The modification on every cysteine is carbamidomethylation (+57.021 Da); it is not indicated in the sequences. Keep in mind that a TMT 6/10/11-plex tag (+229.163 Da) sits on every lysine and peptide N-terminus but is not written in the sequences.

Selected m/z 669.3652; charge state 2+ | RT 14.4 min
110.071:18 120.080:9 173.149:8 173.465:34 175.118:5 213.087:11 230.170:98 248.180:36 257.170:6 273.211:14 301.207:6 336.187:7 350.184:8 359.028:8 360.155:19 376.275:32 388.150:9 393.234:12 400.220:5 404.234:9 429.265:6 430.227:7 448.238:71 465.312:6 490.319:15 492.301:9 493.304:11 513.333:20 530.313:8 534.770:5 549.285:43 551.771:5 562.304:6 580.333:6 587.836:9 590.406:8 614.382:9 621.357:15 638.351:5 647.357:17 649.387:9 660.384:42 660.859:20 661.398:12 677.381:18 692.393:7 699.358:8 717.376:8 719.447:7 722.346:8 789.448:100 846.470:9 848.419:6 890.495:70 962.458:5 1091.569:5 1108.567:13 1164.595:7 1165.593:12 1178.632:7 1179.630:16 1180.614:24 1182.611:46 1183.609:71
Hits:
1) W[+31.9898]TPAMNK [0.90]
Modified residues: dioxidation on W1
Molecular formula: C54[13C]8H98N12[15N]2O16S
Theoretical neutral mass: 1336.7215 Da
Precursor error: -4.2 ppm
Backbone bonds with an ion: 6 of 6
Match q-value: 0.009
Protein: Isopenicillin N synthase-like Fe(2+) 2OG dioxygenase domain-containing protein (CTHT_0021570, G0S3K4)
Position in protein: 164-170
Identified fragments: 376.28 is y(1) | 490.32 is y(2) | 621.36 is y(3) | 692.39 is y(4) | 789.45 is y(5) | 890.50 is y(6) | 448.24 is b(1) | 549.29 is b(2) | 717.38 is b(4) | 848.42 is b(5) | 962.46 is b(6) | 699.36 is b(4)-H2O | 660.86 is parent-NH3(2+) | 230.17 is tag ion

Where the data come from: The specimen is from Thermochaetoides thermophila. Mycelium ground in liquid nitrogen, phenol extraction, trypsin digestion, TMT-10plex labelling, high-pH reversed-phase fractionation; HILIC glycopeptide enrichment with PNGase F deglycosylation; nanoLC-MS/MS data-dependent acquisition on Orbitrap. Sample details: strain: CGMCC 3.17990; material: mycelium; medium: CCM medium; time: 3 days growth; temperature: 30, 50 and 55 °C mixed in one TMT set; fraction: 16. The sample was digested using trypsin. For these measurements the instrument was Q Exactive Plus and fragmentation was done by HCD.